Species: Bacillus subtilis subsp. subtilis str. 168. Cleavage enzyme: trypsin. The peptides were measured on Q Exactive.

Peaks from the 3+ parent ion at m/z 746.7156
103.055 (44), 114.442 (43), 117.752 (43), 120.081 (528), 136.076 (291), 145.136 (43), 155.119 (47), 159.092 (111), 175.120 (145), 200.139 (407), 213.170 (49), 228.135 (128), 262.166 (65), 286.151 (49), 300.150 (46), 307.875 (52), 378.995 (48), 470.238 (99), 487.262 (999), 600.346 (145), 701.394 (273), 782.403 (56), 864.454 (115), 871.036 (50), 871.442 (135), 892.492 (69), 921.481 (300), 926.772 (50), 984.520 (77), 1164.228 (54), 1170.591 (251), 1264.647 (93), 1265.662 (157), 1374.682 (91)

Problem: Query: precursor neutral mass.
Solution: Neutral mass: 2237.125 Da; formula: (m/z − 1.00728) × 3.

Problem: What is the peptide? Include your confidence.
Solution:
1. ERIWGGTALADFGYTIPSQR	almost certain, 99%

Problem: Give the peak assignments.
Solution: y_4 (487.26), F immonium (120.08), y_8 (921.48), Y immonium (136.08), y_6 (701.39), b_11 (1170.59), y_5 (600.35), y_1 (175.12), b_8 (871.44), y_7 (864.45), W immonium (159.09), y_4-NH3 (470.24), b_13 (1374.68), b_9 (984.52), b_2 (286.15)

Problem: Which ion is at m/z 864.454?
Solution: m/z 864.454 is y_7: the last 7 residues (YTIPSQR), charge 1+.

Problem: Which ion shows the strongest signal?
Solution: m/z 487.262, ion y_4, the last 4 residues (PSQR), charge 1+.

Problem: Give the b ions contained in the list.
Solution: b2, b8, b9, b11 and b13.